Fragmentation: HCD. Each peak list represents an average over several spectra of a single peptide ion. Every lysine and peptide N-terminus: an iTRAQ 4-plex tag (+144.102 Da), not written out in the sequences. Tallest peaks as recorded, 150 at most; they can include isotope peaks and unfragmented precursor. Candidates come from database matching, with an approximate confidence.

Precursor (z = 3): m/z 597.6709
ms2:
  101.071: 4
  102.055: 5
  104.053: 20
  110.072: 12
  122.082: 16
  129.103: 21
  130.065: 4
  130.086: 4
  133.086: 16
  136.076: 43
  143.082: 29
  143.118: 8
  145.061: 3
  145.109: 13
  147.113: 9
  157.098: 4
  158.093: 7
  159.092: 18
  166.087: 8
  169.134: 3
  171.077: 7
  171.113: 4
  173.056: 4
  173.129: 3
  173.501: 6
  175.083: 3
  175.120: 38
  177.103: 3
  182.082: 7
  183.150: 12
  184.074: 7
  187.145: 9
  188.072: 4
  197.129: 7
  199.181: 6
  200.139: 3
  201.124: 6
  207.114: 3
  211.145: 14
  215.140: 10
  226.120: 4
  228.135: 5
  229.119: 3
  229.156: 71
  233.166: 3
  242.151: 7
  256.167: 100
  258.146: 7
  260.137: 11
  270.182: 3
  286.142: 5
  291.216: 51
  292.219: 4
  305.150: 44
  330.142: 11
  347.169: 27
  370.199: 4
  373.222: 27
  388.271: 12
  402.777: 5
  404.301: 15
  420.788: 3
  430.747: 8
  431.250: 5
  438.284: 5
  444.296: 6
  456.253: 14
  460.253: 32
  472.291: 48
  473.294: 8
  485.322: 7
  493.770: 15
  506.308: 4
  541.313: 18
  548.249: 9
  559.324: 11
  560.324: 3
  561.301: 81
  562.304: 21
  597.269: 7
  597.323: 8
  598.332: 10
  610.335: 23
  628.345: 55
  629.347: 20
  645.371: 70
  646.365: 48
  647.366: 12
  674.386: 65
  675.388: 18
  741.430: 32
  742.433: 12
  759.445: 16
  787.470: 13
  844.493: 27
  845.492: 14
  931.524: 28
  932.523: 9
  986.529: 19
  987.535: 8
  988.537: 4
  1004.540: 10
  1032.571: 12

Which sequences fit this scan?
1. DLVSSLTSGLLTIGDR | 99%

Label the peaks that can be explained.
561.301 is y5 | 674.386 is y6 | 628.345 is b5-H2O | 472.291 is b3 | 175.120 is y1 | 741.430 is b6-H2O | 460.253 is y4 | 931.524 is y9 | 844.493 is y8 | 347.169 is y3 | 373.222 is b2 | 562.304 is y5 M+1 | 629.347 is b5-H2O M+1 | 986.529 is b9-H2O | 675.388 is y6 M+1 | 541.313 is b4-H2O | 759.445 is b6 | 845.492 is y8 M+1 | 787.470 is y7 | 145.109 is whole tag | 742.433 is b6-H2O M+1 | 1032.571 is y10 | 559.324 is b4 | 260.137 is b1 | 330.142 is y3-NH3 | 215.140 is internal LT | 1004.540 is b9 | 932.523 is y9 M+1 | 187.145 is internal LT-CO | 473.294 is b3 M+1 | 143.118 is internal GL-CO | 987.535 is b9-H2O M+1 | 158.093 is y1-NH3 | 197.129 is internal LT-H2O | 258.146 is internal SGL | 444.296 is a3 | 201.124 is internal SL | 286.142 is internal IGD | 171.113 is internal GL | 173.056 is internal GD | 988.537 is b9-H2O M+2 | 560.324 is b4 M+1 | 173.129 is internal SL-CO | 145.061 is internal SG

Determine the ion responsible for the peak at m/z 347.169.
The peak at m/z 347.169 comes from y3, that is, the last 3 residues (GDR), charge 1+.

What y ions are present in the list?
y1, y3, y4, y5, y6, y7, y8, y9 and y10.

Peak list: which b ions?
b1, b2, b3, b4, b6 and b9.